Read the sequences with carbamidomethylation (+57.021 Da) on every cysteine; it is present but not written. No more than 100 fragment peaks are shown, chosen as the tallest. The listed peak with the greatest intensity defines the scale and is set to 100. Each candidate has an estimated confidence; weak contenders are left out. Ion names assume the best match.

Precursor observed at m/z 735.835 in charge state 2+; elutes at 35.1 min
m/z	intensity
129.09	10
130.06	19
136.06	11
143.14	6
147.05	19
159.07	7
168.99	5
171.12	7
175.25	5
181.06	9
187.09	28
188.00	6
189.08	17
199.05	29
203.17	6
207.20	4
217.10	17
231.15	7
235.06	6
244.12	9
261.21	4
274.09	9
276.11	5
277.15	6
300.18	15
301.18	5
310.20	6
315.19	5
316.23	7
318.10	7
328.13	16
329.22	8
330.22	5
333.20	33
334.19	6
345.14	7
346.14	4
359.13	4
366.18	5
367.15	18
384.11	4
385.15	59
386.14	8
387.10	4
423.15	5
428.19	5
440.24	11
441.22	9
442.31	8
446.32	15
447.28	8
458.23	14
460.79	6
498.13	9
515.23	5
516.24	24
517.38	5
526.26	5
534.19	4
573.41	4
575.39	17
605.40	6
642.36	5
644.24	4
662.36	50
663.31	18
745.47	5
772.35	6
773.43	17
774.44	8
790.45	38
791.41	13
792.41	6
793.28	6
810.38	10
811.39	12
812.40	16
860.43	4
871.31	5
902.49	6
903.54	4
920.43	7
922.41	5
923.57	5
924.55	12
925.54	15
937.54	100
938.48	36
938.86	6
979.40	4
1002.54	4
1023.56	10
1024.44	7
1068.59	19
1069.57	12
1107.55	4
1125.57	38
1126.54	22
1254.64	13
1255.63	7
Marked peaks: {"y1-H2O": 129.09, "y1-NH3": 130.06, "y1": 147.05, "immonium W": 159.07, "a2": 189.08, "b2-H2O": 199.05, "b2": 217.10, "y2-H2O": 315.19, "y2-NH3": 316.23, "a3": 318.10, "b3-H2O": 328.13, "y2": 333.20, "b3": 346.14, "b4-H2O": 385.15, "b4-H2O M+1": 386.14, "y3": 446.32, "b5-H2O": 516.24, "b5-H2O M+1": 517.38, "b5": 534.19, "y4": 575.39, "y5": 662.36, "y6-H2O": 772.35, "y6-NH3": 773.43, "y6-NH3 M+1": 774.44, "y6": 790.45, "y6 M+1": 791.41, "y7-NH3": 920.43, "y7": 937.54, "y7 M+1": 938.48, "y8": 1068.59, "y8 M+1": 1069.57, "y9-H2O": 1107.55, "y9": 1125.57, "y9 M+1": 1126.54, "y10": 1254.64, "y10 M+1": 1255.63}
ID: ESEGMFQSELWK (99%)
Theoretical neutral mass: 1469.6497 Da
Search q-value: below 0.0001
Neutral mass: 1469.655 Da

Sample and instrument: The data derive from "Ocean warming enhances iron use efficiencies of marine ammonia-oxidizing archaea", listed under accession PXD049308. Organism(s): Nitrosopumilus maritimus SCM1. The sample: strain: SCM1; material: whole cells; medium: trace metal clean medium with 1 mM ammonia. Enzyme used for proteolysis: trypsin. The mass spectrometer was Orbitrap Fusion. Fragment tolerance: 0.5 m/z.